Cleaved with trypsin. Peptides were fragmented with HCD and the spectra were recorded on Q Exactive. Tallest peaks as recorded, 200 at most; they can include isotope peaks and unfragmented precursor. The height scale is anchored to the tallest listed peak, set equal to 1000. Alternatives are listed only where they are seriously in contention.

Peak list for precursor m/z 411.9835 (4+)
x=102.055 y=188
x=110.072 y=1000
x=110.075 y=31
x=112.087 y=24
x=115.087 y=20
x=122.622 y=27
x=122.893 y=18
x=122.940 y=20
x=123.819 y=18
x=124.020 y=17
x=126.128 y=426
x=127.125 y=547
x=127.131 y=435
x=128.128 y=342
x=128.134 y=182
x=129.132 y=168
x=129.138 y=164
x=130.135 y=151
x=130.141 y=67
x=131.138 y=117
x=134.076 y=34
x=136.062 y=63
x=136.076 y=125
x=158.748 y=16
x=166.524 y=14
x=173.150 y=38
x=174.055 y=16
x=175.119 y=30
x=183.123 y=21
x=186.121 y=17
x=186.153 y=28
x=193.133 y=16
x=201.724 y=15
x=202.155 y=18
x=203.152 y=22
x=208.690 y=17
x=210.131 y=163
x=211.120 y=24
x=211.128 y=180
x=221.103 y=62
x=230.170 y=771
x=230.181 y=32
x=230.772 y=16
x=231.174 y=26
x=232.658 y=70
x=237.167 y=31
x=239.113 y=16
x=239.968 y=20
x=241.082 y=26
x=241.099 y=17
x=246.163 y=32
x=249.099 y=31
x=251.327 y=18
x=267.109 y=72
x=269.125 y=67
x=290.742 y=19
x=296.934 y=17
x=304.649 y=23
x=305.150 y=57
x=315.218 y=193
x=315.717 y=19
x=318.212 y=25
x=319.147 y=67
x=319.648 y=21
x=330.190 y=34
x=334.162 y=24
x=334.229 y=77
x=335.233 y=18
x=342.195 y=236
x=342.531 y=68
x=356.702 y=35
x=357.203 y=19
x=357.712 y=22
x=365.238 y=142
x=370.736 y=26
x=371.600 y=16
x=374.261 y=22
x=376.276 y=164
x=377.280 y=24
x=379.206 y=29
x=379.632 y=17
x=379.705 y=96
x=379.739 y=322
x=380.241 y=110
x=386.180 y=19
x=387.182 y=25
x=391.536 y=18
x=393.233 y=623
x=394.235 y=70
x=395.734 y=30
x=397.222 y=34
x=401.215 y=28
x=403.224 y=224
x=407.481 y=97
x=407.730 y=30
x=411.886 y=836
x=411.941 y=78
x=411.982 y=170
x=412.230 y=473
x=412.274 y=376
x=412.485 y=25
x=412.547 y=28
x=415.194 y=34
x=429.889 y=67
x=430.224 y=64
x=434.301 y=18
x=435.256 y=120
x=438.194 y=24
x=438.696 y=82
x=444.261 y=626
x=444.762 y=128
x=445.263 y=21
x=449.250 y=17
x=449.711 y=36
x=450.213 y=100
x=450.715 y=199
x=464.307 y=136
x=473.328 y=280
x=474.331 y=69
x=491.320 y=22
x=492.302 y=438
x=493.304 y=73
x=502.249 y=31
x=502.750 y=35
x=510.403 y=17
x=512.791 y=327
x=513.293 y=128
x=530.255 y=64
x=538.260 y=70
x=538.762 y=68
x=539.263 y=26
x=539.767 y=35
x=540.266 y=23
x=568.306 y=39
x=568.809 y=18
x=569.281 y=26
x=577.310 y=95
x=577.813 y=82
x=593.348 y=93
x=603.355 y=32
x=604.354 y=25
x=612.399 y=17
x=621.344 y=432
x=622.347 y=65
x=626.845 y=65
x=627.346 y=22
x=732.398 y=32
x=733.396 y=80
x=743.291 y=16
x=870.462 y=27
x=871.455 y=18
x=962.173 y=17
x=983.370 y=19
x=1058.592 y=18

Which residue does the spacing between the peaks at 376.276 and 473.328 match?
The residue matching the gap of 97.052 is proline (P), residue mass 97.053.

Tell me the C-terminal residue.
Lysine, written K.

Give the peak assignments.
376.276	y1 +K(tmt)
473.328	y2 +P
237.167	y2^2
315.218	y3^2 +R
379.739	y4^2 +E
444.261	y5^2 +E
512.791	y6^2 +H
342.195	y6^3
577.310	y7^2 +E
626.845	y8^2 +V
393.233	b1 +(tmt)-Y
492.302	b2 +V
621.344	b3 +E
379.705	b4^2 +H
391.536	b7^3 +EER
612.399	y3-NH3
370.736	y4-H2O^2
435.256	y5-H2O^2
568.306	y7-H2O^2
365.238	a1
464.307	a2
593.348	a3
407.481	precursor-H2O^4
407.730	precursor-NH3^4
411.982	precursor^4
239.113	int. EH-CO
249.099	int. EH-H2O
267.109	int. EH
415.194	int. EER
102.055	E immonium
110.072	H immonium
112.087	R-NH3 immonium
136.076	Y immonium
230.170	intact tag
126.128	tag reporter
127.125	tag reporter
127.131	tag reporter
128.128	tag reporter
128.134	tag reporter
129.132	tag reporter
129.138	tag reporter
130.135	tag reporter
130.141	tag reporter
131.138	tag reporter
231.174	intact tag+i
315.717	y3^2+i
342.531	y6^3+i
377.280	y1+i
380.241	y4^2+i
394.235	b1+i
444.762	y5^2+i
445.263	y5^2+2i
474.331	y2+i
493.304	b2+i
513.293	y6^2+i
568.809	y7-H2O^2+i
577.813	y7^2+i
622.347	b3+i
627.346	y8^2+i

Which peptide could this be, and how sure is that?
1. (tmt)-YVEHEERPK(tmt), firm

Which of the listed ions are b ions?
b1, b2, b3, b4 and b7.

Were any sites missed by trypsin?
Zero.

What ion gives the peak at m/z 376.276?
It is y1 at m/z 376.276: the last residue (K), charge 1+.

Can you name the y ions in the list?
y1, y2, y3, y4, y5, y6, y7 and y8.